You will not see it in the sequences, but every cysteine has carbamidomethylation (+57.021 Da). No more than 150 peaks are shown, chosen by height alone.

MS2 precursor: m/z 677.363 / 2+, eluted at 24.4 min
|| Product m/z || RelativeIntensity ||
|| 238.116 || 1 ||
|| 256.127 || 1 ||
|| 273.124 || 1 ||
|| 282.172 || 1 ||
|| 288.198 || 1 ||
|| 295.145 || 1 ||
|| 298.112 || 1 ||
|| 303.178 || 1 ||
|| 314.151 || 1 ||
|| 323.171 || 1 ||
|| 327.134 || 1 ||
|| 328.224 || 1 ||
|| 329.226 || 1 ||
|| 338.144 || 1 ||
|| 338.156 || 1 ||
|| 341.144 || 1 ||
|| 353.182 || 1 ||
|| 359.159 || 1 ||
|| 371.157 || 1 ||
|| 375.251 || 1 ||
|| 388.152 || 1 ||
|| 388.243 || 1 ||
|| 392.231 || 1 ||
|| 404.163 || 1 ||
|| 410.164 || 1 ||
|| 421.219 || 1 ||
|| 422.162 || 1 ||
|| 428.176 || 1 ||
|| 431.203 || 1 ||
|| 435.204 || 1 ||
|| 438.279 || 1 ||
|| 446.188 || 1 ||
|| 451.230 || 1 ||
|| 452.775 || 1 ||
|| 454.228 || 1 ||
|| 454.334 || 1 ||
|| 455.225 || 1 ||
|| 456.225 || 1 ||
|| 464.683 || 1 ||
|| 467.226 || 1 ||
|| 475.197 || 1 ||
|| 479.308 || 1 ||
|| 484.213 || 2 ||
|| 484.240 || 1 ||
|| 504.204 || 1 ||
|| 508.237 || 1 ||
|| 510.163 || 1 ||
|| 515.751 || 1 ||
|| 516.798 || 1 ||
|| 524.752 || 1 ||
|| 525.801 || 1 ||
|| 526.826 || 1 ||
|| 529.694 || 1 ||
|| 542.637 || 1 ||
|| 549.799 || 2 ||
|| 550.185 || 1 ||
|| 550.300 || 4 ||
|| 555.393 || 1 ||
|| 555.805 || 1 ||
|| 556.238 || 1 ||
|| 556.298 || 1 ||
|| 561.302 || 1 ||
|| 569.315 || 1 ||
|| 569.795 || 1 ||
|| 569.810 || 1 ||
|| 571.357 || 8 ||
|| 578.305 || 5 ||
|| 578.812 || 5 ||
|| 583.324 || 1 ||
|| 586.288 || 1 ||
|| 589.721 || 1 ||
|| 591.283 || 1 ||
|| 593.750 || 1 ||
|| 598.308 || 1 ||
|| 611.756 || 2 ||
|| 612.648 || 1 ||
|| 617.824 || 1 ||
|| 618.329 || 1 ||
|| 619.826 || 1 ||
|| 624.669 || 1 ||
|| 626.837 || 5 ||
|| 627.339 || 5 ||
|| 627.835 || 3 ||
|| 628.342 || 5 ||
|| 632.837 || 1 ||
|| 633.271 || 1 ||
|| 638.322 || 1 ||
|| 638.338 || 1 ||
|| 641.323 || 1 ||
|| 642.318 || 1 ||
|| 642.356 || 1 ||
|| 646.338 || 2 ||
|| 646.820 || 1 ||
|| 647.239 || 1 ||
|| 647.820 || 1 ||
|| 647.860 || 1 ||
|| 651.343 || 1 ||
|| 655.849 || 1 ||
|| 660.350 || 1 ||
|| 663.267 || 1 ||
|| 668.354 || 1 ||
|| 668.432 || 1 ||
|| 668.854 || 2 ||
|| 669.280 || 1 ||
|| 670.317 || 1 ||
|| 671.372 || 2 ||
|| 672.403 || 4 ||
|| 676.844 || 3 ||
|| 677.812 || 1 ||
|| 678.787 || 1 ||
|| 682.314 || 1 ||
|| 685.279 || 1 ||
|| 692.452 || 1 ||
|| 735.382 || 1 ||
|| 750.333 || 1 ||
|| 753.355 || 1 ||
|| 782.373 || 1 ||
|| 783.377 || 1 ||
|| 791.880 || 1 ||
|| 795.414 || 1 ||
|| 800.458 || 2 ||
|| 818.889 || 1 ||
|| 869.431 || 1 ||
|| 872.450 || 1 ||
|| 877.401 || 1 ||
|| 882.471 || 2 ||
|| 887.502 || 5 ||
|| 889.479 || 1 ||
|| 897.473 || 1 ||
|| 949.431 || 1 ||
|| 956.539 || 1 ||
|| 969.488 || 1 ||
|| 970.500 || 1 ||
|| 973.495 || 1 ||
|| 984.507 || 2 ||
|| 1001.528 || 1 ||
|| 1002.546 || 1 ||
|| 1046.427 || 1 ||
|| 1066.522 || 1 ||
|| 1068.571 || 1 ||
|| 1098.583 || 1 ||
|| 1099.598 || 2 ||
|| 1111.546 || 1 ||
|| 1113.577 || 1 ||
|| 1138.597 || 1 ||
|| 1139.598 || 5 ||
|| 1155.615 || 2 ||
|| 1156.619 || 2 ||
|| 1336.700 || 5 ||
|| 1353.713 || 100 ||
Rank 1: TPGPNSQTPSVIR (confidence 99%)
Theoretical neutral mass: 1352.7048 Da
Explained intensity: 60%
Bonds covered: 9 of 12
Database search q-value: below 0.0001
Protein match: OmdA-family protein (CCNA_01299, A0A0H3C7M3)
Species: Caulobacter vibrioides
Stretches of unproven order: P9-V11, I12-R13
Assigned peaks: 238.12 b3-H2O+, 256.13 b3+, 288.20 y2+, 353.18 b4+, 467.23 b5+, 549.80 y10++, 569.32 y11-H2O++, 569.80 y11-NH3++, 571.36 y5+, 578.31 y11++, 578.81 y11++ isotope, 617.82 y12-H2O++, 618.33 y12-NH3++, 626.84 y12++, 627.34 y12++ isotope, 627.84 y12++ 2nd isotope, 628.34 y12++ 3rd isotope, 668.35 parent-H2O++, 668.85 parent-NH3++, 672.40 y6+, 682.31 b7+, 783.38 b8+, 800.46 y7+, 887.50 y8+, 949.43 b10-H2O+, 984.51 y9-NH3+, 1001.53 y9+, 1066.52 b11+, 1098.58 y10+, 1138.60 y11-NH3+, 1155.62 y11+, 1156.62 y11+ isotope, 1353.71 parent+

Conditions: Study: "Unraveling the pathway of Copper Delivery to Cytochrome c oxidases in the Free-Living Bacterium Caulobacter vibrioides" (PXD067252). This one is from Caulobacter vibrioides NA1000. Sample conditions: strain: NA1000; material: whole cells. The protease here was trypsin. Data acquired on timsTOF Pro.